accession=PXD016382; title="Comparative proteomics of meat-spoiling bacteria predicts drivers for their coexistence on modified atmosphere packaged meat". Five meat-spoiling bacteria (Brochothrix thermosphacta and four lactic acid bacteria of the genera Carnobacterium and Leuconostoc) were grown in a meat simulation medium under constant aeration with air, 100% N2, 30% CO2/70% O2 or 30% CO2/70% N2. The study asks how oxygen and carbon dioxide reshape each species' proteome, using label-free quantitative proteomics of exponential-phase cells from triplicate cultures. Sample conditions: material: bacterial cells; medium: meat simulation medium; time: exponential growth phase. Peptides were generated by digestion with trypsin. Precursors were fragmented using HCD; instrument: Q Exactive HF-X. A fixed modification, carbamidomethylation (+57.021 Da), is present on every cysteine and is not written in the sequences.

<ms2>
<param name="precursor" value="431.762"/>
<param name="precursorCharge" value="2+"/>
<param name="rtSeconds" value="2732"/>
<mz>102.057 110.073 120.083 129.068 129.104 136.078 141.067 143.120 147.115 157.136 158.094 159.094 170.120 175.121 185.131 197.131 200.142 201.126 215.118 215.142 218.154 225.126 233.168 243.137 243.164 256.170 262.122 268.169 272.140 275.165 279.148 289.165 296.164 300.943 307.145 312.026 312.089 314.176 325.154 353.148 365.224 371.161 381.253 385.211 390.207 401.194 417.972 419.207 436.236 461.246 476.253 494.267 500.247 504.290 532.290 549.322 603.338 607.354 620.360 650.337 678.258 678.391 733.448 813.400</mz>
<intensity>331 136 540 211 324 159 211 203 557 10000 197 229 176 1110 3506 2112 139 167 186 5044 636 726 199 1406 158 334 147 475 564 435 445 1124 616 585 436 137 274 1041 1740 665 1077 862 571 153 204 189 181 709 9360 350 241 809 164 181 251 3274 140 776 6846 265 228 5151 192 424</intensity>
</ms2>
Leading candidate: AIALEFAK
Confidence: fairly confident, 95%
Alternative assignments: -
Modifications: none | Molecular formula: C41H67N9O11 | Cleavages seen: 6 of 7 | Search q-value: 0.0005 | Observed mass: 861.509 Da
Matched peaks:
* 147.115 = y_1
* 218.154 = y_2
* 365.224 = y_3
* 494.267 = y_4
* 607.354 = y_5
* 678.391 = y_6
* 185.131 = b_2
* 256.170 = b_3
* 129.104 = y_1-18
* 200.142 = y_2-18
* 201.126 = y_2-17
* 476.253 = y_4-18
* 157.136 = a_2
* 296.164 = internal ALE-18
* 314.176 = internal ALE
* 390.207 = internal LEF
* 461.246 = internal ALEF
* 102.057 = imm. E
* 120.083 = imm. F